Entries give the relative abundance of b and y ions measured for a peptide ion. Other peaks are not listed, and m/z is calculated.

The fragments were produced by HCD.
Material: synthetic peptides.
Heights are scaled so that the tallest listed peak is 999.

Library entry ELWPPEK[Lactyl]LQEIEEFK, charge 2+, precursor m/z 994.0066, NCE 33
147.11 100 y1
243.13 119 b2
294.18 237 y2
423.22 55 y3
429.21 43 b3
526.27 31 b4
552.27 82 y4
665.35 46 y5
731.38 205 y11++
779.90 999 y12++
794.39 46 y6
922.45 71 y7
1035.54 88 y8
1235.65 73 y9
1364.69 52 y10
1461.75 219 y11
1558.80 326 y12

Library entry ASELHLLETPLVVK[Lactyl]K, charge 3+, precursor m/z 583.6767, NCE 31
147.11 740 y1
159.08 217 b2
326.18 20 b6++
347.23 306 y2
378.25 763 y6++
428.78 28 y7++
446.30 522 y3
447.24 192 b8++
493.30 28 y8++
538.26 277 b5
545.37 999 y4
546.29 70 b10++
602.83 26 b11++
651.35 282 b6
658.45 377 y5
674.91 6 y11++
731.46 14 y12++
755.50 517 y6
764.43 297 b7
839.49 10 y14++
856.55 23 y7
893.47 310 b8
985.59 13 y8
994.52 188 b9
1098.68 13 y9
1204.66 26 b11
1348.82 8 y11

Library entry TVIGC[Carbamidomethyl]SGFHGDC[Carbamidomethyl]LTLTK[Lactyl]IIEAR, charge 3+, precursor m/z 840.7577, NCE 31
175.12 260 y1
201.12 999 b2
246.16 248 y2
301.19 36 y5++
314.21 121 b3
371.23 59 b4
375.20 91 y3
401.25 70 y6++
451.77 58 y7++
488.28 232 y4
601.37 368 y5
646.26 23 b12++
801.48 213 y6
902.53 324 y7
1015.61 102 y8
1017.00 15 b18++
1116.66 144 y9
1131.49 14 b11
1138.06 17 b20++
1229.75 7 y10
1291.52 8 b12
1404.60 5 b13
1561.83 9 y13

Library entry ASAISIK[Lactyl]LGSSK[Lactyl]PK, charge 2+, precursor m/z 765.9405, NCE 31
147.11 357 y1
159.08 231 b2
230.11 980 b3
244.17 497 y2
343.20 115 b4
430.23 33 b5
444.28 170 y3
494.79 67 y8++
531.31 242 y4
551.33 131 y9++
594.85 27 y10++
618.35 125 y5
675.37 799 y6
730.42 73 y13++
788.45 989 y7
988.57 999 y8
1101.65 131 y9
1188.68 845 y10

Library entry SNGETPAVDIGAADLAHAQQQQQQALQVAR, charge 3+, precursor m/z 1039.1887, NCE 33
175.12 915 y1
202.08 376 b2
246.16 377 y2
259.10 367 b3
345.22 266 y3
473.28 214 y4
586.37 214 y5
657.40 213 y6
785.46 328 y7
817.43 317 y14++
913.52 272 y8
1041.58 263 y9
1066.55 458 y20++
1123.09 292 y21++
1169.64 397 y10
1180.61 268 y22++
1230.14 156 y23++
1297.70 538 y11
1314.19 717 y25++
1425.76 631 y12
1496.79 999 y13
1633.85 680 y14
1704.89 244 y15

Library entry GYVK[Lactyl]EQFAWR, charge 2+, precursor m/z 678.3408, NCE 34
175.12 287 y1
221.09 394 b2
320.16 74 b3
361.20 176 y2
432.24 176 y3
518.76 62 y7++
520.28 25 b4
568.30 18 y8++
579.30 244 y4
707.36 413 y5
836.40 936 y6
1036.52 999 y7
1135.59 347 y8

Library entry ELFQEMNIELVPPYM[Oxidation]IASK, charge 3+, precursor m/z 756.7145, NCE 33
147.11 114 y1
234.14 30 y2
243.13 174 b2
305.18 41 y3
390.20 33 b3
413.21 92 y7++
418.27 39 y4
461.74 548 y8++
518.26 35 b4
565.30 29 y5
647.30 120 b5
728.36 34 y6
778.34 71 b6
825.42 177 y7
892.39 196 b7
922.47 999 y8
1005.47 155 b8
1021.54 53 y9
1134.51 101 b9

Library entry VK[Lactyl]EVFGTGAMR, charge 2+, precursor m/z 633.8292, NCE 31
175.12 202 y1
300.19 546 b2
306.16 22 y2
377.20 7 y3
417.22 1 b7++
429.23 515 b3
434.22 67 y4
528.30 74 b4
535.27 65 y5
584.29 46 y10++
592.29 409 y6
732.39 12 b6
739.36 574 y7
838.42 391 y8
967.47 999 y9
1167.58 58 y10

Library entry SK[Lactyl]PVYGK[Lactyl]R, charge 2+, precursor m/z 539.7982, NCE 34
175.12 60 y1
288.16 136 b2
375.24 4 y2
385.21 8 b3
396.22 115 y6++
432.26 44 y3
496.28 6 y7++
595.32 191 y4
694.39 66 y5
791.44 999 y6

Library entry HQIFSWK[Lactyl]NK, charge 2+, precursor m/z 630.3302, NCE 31
147.11 508 y1
261.16 538 y2
266.12 999 b2
367.70 56 y5++
379.21 367 b3
400.20 62 b6++
461.27 423 y3
500.26 34 b7++
526.28 143 b4
613.31 537 b5
647.35 202 y4
734.38 300 y5
799.39 189 b6
881.45 495 y6
994.54 760 y7
999.50 125 b7
1122.59 274 y8